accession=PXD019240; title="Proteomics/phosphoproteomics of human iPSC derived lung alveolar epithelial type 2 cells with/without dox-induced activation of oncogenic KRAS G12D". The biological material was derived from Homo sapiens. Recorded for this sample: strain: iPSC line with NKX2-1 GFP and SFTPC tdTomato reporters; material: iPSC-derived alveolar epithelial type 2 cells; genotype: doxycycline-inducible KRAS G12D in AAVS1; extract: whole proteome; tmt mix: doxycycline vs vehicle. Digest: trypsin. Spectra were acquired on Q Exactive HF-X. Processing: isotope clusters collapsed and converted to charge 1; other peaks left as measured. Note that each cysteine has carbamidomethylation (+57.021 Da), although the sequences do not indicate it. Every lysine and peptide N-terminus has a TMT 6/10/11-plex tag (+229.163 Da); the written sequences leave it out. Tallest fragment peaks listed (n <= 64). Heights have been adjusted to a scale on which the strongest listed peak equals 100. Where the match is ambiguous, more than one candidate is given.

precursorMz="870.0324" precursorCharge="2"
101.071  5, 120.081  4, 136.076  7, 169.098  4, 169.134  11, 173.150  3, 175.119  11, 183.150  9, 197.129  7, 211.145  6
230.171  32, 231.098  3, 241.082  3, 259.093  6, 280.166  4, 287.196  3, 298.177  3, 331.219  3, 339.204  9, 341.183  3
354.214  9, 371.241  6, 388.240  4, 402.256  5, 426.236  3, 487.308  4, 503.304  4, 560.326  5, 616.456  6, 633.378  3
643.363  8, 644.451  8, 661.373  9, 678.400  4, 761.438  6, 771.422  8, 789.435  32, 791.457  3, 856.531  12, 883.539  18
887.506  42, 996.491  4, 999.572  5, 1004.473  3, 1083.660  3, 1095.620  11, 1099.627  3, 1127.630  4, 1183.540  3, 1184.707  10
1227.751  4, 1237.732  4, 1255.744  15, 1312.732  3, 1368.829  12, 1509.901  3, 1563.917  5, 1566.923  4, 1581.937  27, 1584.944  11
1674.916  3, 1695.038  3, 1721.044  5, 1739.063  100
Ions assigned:
175.119	y1 +R
371.241	y3 +PV
883.539	y8
1095.620	y10 +PD
287.196	b1 +G
644.451	b2 +K
856.531	b4 +PD
1083.660	b6 +LN
1184.707	b7 +T
1255.744	b8 +A
1368.829	b9 +L
354.214	y3-NH3
1237.732	b8-H2O
616.456	a2
1227.751	a8
1739.063	parent
230.171	intact tag
Best match: GKPDLNTALPVR (high)
Modifications: only the fixed ones
Elemental formula: C72[13C]8H137N19[15N]2O21
Theoretical neutral mass: 1738.0507 Da
Matched intensity: 46%
Bonds covered: 8 of 11
Protein: Methyl-CpG-binding domain protein 3 (MBD3, O95983)
Position in protein: 91-102
Neutral mass: 1738.050 Da